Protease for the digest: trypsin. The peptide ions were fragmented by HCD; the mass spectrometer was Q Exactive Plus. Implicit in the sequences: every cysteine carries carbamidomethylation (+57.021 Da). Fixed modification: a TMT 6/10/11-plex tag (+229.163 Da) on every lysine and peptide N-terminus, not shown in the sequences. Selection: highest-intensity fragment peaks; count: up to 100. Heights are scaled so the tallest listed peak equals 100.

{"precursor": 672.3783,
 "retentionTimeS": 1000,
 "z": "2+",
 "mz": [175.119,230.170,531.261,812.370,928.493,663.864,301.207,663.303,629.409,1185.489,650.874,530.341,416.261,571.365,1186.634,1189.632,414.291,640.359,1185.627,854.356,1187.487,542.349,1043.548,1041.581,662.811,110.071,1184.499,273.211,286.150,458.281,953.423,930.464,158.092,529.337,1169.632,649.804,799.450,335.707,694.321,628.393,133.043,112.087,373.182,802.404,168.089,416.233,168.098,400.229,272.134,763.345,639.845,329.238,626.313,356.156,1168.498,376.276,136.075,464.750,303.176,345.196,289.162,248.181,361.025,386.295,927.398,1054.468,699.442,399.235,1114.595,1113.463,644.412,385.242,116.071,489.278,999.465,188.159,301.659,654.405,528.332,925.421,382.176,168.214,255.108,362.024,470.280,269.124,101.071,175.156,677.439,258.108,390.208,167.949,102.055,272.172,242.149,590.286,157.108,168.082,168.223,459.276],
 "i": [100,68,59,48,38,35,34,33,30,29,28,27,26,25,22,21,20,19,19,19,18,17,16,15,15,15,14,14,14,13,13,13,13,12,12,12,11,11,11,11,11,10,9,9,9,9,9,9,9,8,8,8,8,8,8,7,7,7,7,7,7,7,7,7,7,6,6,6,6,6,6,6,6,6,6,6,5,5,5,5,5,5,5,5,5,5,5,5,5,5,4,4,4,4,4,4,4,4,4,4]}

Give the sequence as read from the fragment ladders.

A precursor at m/z 672.3783 with charge 2+ means a neutral mass of 1342.742 Da.

For the y series, read from the C-terminus and start from water plus a proton (19.018):
y1 175.119: +156.101 = R
y2 303.176: +128.057 = Q
y3 416.261: +113.085 = L/I
y? 802.404: +386.143 = a gap of unknown composition
y? 930.464: +128.060 = Q
y? 1043.548: +113.084 = L/I
What is left from the last y ion to MH+: 300.20 = A with the terminal +229.16

b series, reading in from the N-terminus, initial value a proton (1.007):
b1 301.207: +300.200 = A with the terminal +229.16
b2 414.291: +113.084 = L/I
b3 542.349: +128.058 = Q
b5 799.450: +257.101 = a mass that would fit A + W, or C(+57.02) + P, or E + Q
b6 928.493: +129.043 = E
b7 1041.581: +113.088 = L/I
b8 1169.632: +128.051 = Q
Difference between MH+ less water and the last b ion: 156.11 = R

These singly charged ions give only part of the sequence: ALQ<257.101>ELQR. Leu and Ile weigh the same, so both are written L.

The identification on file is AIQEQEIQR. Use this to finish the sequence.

- EQ: calculated 257.101, observed 257.101
Its calculated mass is 1342.741 Da, and the precursor gives 1342.742.

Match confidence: 99%
Peak labels:
| m/z | ion |
|---|---|
| 175.119 | y1 |
| 230.170 | intact tag |
| 928.493 | b6 |
| 663.864 | precursor-NH3++ |
| 301.207 | b1 |
| 416.261 | y3 |
| 414.291 | b2 |
| 542.349 | b3 |
| 1043.548 | y8 |
| 1041.581 | b7 |
| 273.211 | a1 |
| 286.150 | y2-NH3 |
| 930.464 | y7 |
| 158.092 | y1-NH3 |
| 1169.632 | b8 |
| 799.450 | b5 |
| 112.087 | imm. R-NH3 |
| 802.404 | y6 |
| 303.176 | y2 |
| 386.295 | a2 |
| 399.235 | y3-NH3 |
| 101.071 | imm. Q |
| 102.055 | imm. E |
| 157.108 | y1-H2O |
Probable second peptide in the scan: GEDYCVTNR (2+, m/z 671.82): y2 289.162, y3 390.208, b2 416.233, y4 489.278, b3 531.261, b4 694.321, y6 812.370, b5 854.356, y7 927.398, b6 953.423, b7 1054.468